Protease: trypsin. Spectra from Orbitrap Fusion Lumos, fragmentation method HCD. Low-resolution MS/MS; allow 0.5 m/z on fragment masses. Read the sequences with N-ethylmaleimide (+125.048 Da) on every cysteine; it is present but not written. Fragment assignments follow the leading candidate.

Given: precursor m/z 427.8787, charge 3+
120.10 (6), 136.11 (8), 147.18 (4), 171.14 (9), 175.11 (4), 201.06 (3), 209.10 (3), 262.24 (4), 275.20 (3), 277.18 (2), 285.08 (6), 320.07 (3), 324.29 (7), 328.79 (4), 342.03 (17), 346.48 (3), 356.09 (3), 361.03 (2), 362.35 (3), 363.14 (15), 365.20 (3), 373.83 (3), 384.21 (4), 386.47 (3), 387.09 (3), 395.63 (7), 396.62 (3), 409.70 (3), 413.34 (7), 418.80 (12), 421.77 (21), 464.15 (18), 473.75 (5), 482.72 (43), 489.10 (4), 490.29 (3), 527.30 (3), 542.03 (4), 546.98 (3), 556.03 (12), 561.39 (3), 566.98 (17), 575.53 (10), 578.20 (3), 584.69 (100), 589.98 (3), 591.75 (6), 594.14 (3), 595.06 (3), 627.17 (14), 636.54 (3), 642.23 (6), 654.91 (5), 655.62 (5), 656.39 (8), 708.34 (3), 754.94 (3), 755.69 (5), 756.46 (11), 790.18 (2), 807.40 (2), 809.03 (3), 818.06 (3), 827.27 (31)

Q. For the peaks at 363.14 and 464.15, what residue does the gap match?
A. It works out to 101.01, which fits threonine (T) (residue mass 101.05).

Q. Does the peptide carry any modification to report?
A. No modification to report.

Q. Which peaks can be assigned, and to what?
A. 120.10 -> immonium F; 136.11 -> immonium Y; 171.14 -> b2; 175.11 -> y1; 363.14 -> y3; 421.77 -> prec-H2O³⁺; 464.15 -> y4; 482.72 -> y8²⁺; 556.03 -> y9²⁺; 584.69 -> y10²⁺; 627.17 -> y5; 756.46 -> y6; 827.27 -> y7

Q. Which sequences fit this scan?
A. IGFHAEYTTSR (almost certain, 99%)

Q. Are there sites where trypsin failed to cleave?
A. No missed sites.

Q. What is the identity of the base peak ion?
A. The peak at m/z 584.69 belongs to y10²⁺, i.e. the last 10 residues (GFHAEYTTSR), charge 2+.

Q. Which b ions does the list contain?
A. b2.